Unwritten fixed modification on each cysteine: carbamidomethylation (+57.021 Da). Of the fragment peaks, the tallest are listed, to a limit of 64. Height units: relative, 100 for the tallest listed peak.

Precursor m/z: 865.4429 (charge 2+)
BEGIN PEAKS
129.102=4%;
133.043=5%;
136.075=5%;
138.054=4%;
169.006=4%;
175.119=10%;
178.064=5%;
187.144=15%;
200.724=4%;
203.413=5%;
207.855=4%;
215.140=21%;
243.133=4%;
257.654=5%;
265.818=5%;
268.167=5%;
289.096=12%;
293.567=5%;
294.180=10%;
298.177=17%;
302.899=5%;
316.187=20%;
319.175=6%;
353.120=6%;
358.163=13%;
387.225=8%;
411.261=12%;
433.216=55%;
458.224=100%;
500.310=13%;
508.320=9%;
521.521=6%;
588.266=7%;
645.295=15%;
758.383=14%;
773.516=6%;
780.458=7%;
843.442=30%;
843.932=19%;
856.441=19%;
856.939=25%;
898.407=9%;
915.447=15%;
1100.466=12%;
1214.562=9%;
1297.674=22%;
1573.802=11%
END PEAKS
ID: TLTIALSDGGRPDNSGR
Confidence: 99%
Chemical formula: C70H120N24O27
Precursor error: -2.4 ppm
Share of listed intensity explained: 65%
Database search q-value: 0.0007
Order not shown by the fragments: T1-L2, I4-A5, L6-D8, G9-R11, P12-D13, S15-G16
Labelled peaks: 175.119 [y1] | 187.144 [a2] | 215.140 [b2] | 298.177 [b3-H2O] | 316.187 [b3] | 319.175 [y3] | 411.261 [b4-H2O] | 433.216 [y4] | 458.224 [y9^2] | 500.310 [b5] | 645.295 [y6] | 758.383 [y15^2] | 856.441 [precursor-H2O^2] | 856.939 [precursor-NH3^2] | 898.407 [y9-NH3] | 915.447 [y9] | 1100.466 [y11-NH3] | 1297.674 [b13]

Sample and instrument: Proteolytic enzyme: trypsin. Spectra were acquired by HCD fragmentation.